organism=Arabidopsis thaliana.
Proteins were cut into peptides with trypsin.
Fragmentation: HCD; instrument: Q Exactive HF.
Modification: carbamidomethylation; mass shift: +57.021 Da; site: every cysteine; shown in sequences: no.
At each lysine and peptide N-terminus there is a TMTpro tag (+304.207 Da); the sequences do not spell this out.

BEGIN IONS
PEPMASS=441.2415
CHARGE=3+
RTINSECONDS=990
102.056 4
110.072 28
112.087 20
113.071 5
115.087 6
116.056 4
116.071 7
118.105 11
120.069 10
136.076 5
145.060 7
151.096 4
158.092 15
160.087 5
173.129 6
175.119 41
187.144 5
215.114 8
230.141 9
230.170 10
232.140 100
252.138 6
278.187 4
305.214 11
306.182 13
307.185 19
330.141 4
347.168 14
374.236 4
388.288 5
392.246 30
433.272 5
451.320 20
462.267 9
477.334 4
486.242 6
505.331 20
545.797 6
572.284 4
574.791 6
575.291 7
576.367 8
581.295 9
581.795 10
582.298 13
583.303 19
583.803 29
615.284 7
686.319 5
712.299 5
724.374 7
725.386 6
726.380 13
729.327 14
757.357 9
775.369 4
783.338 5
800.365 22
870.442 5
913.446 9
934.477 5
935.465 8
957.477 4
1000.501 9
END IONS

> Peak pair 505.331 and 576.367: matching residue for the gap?
A gap of 71.036 fits alanine (A), residue mass 71.037.

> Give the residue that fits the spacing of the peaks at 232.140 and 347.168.
Observed difference: 115.028. Matching residue: aspartate (D). Residue mass: 115.027.

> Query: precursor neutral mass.
Multiplying (m/z − 1.00728) by 3 gives a neutral mass of 1320.703 Da.

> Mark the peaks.
Imm-E at 102.056, Imm-R-NH3 at 112.087, y1-NH3+ at 158.092, y1+ at 175.119, y2-NH3+ at 215.114, y2+ at 232.140, y4++ at 252.138, intact tag at 305.214, y3-NH3+ at 330.141, y3+ at 347.168, b1+ at 392.246, a2+ at 477.334, y4-NH3+ at 486.242, b2+ at 505.331, b7++ at 545.797, b3+ at 576.367, y5-NH3+ at 615.284, y6-NH3+ at 729.327, y7-NH3+ at 800.365, y8-NH3+ at 913.446

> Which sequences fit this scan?
SLANERDGR
Chance of being right: 99%